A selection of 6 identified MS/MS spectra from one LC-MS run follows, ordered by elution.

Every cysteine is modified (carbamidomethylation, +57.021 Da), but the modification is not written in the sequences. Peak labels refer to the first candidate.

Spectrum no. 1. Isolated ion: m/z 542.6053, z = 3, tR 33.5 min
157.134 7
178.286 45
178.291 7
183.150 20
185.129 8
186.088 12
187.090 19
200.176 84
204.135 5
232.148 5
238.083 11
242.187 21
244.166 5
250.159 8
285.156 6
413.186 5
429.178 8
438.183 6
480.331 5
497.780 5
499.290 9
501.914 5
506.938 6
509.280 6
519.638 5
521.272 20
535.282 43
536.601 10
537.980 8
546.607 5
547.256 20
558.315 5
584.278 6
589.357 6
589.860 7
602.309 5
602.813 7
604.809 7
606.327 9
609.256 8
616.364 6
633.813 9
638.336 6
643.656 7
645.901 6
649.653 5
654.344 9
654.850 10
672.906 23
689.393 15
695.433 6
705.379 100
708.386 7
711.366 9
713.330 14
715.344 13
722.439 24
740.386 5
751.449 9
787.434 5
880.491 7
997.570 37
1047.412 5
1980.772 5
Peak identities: {"609.256": "y5", "438.183": "y7++", "1047.412": "y9", "480.331": "b4", "751.449": "b7", "880.491": "b8", "509.280": "b9++", "602.309": "b11++", "429.178": "y7-H2O++", "521.272": "parent-CH4SO+++", "536.601": "parent-H2O+++"}
Call: RIPIVGDEHADM[+15.9949]EK
Match probability: 0.90
Precursor error: +3.8 ppm
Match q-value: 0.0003
Protein: Valine--tRNA ligase (valS, Q8XCB3)
Protein's organism: Escherichia coli
Precursor neutral mass: 1624.794 Da
Stretches of unproven order: R1-I4, G6-D7, A10-D11, M12-K14

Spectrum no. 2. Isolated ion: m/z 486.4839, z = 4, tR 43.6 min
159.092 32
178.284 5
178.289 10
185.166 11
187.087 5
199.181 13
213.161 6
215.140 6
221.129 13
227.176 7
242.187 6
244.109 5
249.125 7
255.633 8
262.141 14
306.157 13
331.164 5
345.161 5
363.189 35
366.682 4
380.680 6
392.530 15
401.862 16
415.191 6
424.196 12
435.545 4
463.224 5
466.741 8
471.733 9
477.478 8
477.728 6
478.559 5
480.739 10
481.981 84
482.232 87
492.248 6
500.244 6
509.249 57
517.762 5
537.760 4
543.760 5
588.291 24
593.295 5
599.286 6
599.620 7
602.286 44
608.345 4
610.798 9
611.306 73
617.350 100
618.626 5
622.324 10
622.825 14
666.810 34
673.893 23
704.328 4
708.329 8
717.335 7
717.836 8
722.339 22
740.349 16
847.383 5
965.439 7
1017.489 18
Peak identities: {"262.141": "y2", "363.189": "y3", "255.633": "y4++", "611.306": "y5", "306.157": "y5++", "740.349": "y6", "345.161": "b7++", "380.680": "b8++", "847.383": "b9", "424.196": "b9++", "480.739": "b10++", "1017.489": "b11", "509.249": "b11++", "602.286": "b12++", "401.862": "b12+++", "666.810": "b13++", "717.335": "b14++", "478.559": "b14+++", "492.248": "y4-H2O", "593.295": "y5-H2O", "722.339": "y6-H2O", "965.439": "y8-H2O", "415.191": "b9-H2O++", "471.733": "b10-H2O++", "500.244": "b11-H2O++", "708.329": "b14-H2O++", "481.981": "parent-H2O++++", "482.232": "parent-NH3++++", "221.129": "internal TF-CO", "244.109": "internal GW", "249.125": "internal TF", "159.092": "imm. W", "717.836": "b14++ iso1"}
Call: AGQAHSHASLGWETFTDK
Match probability: 0.99
Precursor error: +4.9 ppm
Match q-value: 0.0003
Protein: Uracil-DNA glycosylase (ung, Q8X444)
Protein's organism: Escherichia coli
Precursor neutral mass: 1941.906 Da
Stretches of unproven order: A1-H7, D17-K18

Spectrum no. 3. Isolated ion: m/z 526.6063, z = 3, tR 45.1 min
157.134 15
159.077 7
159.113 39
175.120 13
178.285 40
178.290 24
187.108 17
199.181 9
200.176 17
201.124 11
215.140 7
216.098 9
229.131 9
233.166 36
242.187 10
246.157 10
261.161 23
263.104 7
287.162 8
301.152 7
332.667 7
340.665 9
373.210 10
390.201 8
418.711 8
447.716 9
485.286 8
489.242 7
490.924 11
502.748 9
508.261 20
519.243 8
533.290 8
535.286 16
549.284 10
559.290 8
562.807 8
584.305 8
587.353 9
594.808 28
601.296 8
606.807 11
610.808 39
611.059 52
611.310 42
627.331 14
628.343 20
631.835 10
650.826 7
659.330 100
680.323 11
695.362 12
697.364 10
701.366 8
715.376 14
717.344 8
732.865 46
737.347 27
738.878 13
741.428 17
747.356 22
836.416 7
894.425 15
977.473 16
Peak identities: {"175.120": "y1", "246.157": "y2", "601.296": "y5", "301.152": "y5++", "502.748": "y9++", "559.290": "y10++", "594.808": "y11++", "659.330": "y12++", "732.865": "y13++", "261.161": "b2", "390.201": "b3", "229.131": "y2-NH3", "562.807": "y11-CH4SO++", "627.331": "y12-CH4SO++", "233.166": "a2"}
Call: IFEAIM[+15.9949]AGKPEEAR
Match probability: 0.99
Precursor error: +3.3 ppm
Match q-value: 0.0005
Protein: Pyruvate dehydrogenase complex repressor (pdhR, P0ACM1)
Protein's organism: Escherichia coli
Precursor neutral mass: 1576.797 Da
Stretches of unproven order: M6-K9, P10-E12

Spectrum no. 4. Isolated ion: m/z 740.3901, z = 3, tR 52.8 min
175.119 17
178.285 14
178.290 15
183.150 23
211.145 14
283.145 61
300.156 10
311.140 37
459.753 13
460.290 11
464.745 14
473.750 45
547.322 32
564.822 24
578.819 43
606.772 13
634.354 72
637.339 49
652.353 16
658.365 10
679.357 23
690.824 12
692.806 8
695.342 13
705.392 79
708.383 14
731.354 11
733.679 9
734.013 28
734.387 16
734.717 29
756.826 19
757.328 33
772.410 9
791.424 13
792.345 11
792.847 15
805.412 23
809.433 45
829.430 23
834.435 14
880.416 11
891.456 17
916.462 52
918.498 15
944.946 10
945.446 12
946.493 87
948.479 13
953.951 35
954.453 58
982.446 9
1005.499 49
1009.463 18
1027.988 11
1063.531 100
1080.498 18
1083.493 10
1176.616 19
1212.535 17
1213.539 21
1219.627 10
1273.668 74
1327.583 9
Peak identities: {"175.119": "y1", "658.365": "y6", "772.410": "y7", "829.430": "y8", "916.462": "y9", "1063.531": "y10", "1176.616": "y11", "1273.668": "y12", "708.383": "b6", "809.433": "b7", "946.493": "b8", "473.750": "b8++", "578.819": "b10++", "652.353": "b11++", "791.424": "b7-H2O", "464.745": "b8-H2O++", "918.498": "a8", "734.387": "parent-H2O+++", "734.717": "parent-NH3+++", "183.150": "internal PI-CO", "211.145": "internal PI"}
Call: RVFAYATHPIFSGNAANNLR
Match probability: 0.99
Precursor error: +4.0 ppm
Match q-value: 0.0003
Protein: Ribose-phosphate pyrophosphokinase (prs, P0A719)
Protein's organism: Escherichia coli
Precursor neutral mass: 2218.148 Da
Stretches of unproven order: R1-A6, A15-L19
Likely interfering peptide: YFFSSHVNTEGGGEASSTAIR (3+), giving b2 311.140, y4 460.290, y5 547.322, y6 634.354, y7 705.392, y8 834.435, y9 891.456, y10 948.479, b8 982.446, y11 1005.499, b9 1083.493, b10 1212.535

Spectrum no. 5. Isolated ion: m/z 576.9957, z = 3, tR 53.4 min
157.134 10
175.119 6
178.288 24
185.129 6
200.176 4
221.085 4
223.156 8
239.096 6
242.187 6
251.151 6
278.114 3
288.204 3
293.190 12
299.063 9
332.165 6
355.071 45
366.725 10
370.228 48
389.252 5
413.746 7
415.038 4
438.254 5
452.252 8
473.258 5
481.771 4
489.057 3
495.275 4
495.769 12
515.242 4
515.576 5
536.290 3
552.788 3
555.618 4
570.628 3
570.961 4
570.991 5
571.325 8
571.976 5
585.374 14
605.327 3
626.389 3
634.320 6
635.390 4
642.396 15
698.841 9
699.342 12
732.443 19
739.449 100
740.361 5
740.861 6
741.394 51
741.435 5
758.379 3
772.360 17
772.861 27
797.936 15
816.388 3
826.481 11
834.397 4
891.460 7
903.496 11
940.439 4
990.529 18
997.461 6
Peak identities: {"175.119": "y1", "389.252": "y3", "585.374": "y5", "293.190": "y5++", "642.396": "y6", "739.449": "y7", "370.228": "y7++", "826.481": "y8", "413.746": "y8++", "495.275": "y9++", "242.187": "b2", "626.389": "b6", "903.496": "b8", "452.252": "b8++", "990.529": "b9", "495.769": "b9++", "570.991": "parent-H2O+++", "571.325": "parent-NH3+++", "278.114": "internal NY"}
Call: IKADVVNYSPGPVITR
Match probability: 0.99
Precursor error: +4.8 ppm
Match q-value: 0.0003
Protein: DNA translocase FtsK (ftsK, Q8X5H9)
Protein's organism: Escherichia coli
Precursor neutral mass: 1727.965 Da
Stretches of unproven order: I1-K2, A3-V6, P12-V13, I14-T15

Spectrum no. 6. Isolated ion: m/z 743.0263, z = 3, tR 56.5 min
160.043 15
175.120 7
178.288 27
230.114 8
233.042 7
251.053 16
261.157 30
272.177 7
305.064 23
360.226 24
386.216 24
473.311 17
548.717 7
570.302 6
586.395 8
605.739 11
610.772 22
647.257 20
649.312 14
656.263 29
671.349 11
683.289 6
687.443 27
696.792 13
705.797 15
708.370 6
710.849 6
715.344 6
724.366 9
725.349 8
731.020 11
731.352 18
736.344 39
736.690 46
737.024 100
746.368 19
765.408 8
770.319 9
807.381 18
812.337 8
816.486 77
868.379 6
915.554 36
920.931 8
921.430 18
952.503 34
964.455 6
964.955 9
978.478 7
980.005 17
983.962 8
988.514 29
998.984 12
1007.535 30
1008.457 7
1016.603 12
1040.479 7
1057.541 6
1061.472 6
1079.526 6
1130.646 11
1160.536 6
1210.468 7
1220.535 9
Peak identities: {"175.120": "y1", "649.312": "y5", "736.344": "y6", "807.381": "y7", "921.430": "y8", "1008.457": "y9", "1220.535": "y11", "610.772": "y11++", "920.931": "y16++", "964.455": "y17++", "765.408": "b6", "1007.535": "b8", "710.849": "b12++", "746.368": "b13++", "272.177": "a2", "737.024": "parent-H2O+++", "964.955": "y17++ iso1"}
Call: WLSQHILEPDSNASSQQMR
Match probability: 0.99
Precursor error: +3.7 ppm
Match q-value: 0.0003
Protein: RecBCD enzyme subunit RecB (recB, P08394)
Protein's organism: Escherichia coli
Precursor neutral mass: 2226.057 Da
Stretches of unproven order: W1-L2, Q4-I6, L7-E8, P9-D10, S15-M18

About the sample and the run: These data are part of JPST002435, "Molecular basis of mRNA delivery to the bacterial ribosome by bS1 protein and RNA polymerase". Sample species: Escherichia coli. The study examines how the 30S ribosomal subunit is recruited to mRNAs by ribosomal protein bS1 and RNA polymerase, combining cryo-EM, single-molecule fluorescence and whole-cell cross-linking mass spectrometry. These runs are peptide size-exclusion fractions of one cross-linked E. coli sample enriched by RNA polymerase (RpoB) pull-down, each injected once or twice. Sample conditions: fraction: peptide SEC fraction 10. Cleaved with trypsin. Fragmentation by HCD; spectra measured on Orbitrap Fusion Lumos.